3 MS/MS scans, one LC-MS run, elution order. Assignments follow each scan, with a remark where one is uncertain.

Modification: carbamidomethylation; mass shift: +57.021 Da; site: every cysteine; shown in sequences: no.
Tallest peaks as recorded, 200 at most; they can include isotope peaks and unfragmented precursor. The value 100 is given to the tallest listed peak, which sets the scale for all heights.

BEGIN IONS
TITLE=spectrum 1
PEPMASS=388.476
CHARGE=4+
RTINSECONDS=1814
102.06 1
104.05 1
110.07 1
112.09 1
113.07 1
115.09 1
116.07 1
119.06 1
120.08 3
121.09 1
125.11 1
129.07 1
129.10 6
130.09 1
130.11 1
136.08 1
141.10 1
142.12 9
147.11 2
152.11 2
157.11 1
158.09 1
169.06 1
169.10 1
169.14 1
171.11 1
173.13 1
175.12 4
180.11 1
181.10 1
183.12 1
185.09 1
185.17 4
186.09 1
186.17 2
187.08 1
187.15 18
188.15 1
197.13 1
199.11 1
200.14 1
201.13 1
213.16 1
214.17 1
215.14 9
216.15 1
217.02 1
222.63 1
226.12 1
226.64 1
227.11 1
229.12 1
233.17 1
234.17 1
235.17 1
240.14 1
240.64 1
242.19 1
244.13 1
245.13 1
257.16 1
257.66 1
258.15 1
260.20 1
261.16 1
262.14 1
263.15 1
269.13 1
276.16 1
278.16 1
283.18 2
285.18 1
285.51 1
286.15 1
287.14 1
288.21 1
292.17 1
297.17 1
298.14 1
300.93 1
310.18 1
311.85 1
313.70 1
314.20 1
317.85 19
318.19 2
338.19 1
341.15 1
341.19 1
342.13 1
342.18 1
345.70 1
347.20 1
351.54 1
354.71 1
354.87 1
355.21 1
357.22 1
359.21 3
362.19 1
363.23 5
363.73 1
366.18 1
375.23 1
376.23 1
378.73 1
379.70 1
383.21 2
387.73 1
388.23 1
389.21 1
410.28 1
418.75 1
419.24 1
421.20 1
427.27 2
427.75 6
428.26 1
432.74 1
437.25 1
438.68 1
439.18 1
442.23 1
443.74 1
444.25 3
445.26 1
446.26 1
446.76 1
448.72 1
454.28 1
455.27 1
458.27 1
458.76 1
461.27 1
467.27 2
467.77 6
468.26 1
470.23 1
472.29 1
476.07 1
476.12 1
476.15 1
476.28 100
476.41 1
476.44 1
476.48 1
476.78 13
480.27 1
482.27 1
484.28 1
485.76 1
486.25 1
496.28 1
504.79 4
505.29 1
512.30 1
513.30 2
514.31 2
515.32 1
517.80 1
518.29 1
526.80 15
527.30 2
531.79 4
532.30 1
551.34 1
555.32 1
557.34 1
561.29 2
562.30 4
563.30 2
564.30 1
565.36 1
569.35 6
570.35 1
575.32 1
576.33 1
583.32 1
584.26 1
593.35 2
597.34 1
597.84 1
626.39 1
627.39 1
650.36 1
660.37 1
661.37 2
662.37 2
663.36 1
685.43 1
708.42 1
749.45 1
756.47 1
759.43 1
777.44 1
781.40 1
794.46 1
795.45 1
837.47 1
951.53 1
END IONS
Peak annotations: none
Putative IDs: unassigned
Precursor neutral mass: 1549.875 Da

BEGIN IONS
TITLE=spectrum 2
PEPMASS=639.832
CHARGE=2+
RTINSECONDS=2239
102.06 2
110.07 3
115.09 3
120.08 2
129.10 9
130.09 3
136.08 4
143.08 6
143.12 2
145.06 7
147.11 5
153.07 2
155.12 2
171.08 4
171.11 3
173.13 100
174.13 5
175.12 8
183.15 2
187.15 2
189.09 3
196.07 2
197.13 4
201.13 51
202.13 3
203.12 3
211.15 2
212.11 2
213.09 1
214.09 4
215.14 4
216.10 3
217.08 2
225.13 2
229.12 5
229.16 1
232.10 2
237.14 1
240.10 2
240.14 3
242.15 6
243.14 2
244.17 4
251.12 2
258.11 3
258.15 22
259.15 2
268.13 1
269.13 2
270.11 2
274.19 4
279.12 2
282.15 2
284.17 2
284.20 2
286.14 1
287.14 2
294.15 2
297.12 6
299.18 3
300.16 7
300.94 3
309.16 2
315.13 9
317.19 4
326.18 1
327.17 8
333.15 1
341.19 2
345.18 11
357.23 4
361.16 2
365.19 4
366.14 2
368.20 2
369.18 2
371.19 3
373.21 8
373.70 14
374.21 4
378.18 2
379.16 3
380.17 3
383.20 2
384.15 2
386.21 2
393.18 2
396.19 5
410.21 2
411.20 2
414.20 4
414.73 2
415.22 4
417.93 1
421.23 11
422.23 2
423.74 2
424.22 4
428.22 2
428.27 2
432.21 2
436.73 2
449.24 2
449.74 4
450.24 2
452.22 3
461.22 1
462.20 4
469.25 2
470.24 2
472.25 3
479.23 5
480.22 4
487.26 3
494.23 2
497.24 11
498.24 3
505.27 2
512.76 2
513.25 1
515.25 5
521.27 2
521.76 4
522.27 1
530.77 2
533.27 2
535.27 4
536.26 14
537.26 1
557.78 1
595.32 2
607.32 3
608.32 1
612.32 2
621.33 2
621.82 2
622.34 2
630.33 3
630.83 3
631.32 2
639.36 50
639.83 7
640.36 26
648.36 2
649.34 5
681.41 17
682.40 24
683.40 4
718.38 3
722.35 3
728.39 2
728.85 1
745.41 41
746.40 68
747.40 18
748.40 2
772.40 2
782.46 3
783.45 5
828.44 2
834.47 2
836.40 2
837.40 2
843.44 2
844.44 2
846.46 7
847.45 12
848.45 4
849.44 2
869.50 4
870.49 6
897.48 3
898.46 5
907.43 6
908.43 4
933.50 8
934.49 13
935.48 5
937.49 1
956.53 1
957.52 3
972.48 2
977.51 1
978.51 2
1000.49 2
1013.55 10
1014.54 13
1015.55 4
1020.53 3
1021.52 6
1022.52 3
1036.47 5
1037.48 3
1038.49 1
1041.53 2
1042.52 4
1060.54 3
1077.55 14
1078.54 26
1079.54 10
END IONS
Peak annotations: none
Putative IDs: unidentified
Precursor neutral mass: 1277.649 Da

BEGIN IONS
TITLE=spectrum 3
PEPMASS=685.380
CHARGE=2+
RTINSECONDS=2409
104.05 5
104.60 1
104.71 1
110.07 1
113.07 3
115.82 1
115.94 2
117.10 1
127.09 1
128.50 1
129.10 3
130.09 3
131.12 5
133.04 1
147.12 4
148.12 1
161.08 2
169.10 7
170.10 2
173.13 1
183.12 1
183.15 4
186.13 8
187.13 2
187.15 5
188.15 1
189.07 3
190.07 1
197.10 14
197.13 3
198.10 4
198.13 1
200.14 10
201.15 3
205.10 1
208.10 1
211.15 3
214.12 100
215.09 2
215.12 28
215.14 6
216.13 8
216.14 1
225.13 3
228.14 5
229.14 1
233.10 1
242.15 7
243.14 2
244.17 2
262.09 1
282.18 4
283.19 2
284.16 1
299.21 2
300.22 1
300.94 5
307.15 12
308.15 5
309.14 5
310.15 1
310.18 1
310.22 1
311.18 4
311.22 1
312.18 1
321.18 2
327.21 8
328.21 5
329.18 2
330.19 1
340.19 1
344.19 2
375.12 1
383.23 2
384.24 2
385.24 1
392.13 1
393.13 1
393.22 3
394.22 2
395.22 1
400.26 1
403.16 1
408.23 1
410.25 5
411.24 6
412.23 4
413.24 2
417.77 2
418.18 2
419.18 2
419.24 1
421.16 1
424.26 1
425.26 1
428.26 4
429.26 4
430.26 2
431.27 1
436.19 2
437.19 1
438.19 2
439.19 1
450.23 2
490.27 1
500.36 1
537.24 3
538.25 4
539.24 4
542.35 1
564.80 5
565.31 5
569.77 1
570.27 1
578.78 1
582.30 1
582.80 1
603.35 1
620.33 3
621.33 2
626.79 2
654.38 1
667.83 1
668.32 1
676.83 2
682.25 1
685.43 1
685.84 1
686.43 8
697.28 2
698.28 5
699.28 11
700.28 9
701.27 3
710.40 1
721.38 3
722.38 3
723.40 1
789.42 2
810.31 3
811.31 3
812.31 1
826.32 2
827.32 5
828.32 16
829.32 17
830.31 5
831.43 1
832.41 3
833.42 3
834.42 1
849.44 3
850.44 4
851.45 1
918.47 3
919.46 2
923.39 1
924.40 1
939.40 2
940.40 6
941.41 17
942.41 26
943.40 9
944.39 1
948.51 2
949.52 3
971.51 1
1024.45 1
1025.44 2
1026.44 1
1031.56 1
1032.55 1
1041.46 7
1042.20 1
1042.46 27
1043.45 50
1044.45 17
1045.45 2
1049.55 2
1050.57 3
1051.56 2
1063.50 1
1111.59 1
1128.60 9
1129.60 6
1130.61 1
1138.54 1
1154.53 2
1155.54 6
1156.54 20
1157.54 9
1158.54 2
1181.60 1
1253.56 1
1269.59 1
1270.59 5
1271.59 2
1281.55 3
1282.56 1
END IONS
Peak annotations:
1128.60 y11
242.15 b2
1129.60 y11 13C
564.80 y11++
565.31 y11++ 13C
147.12 y1
918.47 y9
129.10 y1-H2O
225.13 b2-NH3
130.09 y1-NH3
789.42 y8
1130.61 y11 13C2
1111.59 y11-NH3
419.24 y4
603.35 y6
311.22 a3
490.27 y5
148.12 y1 13C
Putative IDs: {"IQPIEGELAGSQK": "40%", "something else": "60%"}
Precursor neutral mass: 1368.745 Da
Likely co-fragmented peptide: VNITLECTECK (2+), giving b2 214.12, y2 307.15, b3 327.21, b4 428.26, y3 436.19, y4 537.24, y5 697.28, y6 826.32, y7 939.40

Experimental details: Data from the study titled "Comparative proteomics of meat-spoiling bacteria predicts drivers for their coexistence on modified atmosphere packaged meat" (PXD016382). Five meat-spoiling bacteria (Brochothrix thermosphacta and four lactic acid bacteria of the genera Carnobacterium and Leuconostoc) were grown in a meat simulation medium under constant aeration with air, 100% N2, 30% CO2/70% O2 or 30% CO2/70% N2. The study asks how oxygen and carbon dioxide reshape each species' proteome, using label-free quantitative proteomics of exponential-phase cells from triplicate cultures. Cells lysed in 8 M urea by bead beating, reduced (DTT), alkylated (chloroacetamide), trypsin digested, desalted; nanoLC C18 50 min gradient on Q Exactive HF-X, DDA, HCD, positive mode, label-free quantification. Conditions of this sample: material: bacterial cells; medium: meat simulation medium; time: exponential growth phase. Proteins were cut into peptides with trypsin. Spectra were acquired by HCD fragmentation; the instrument was Q Exactive HF-X.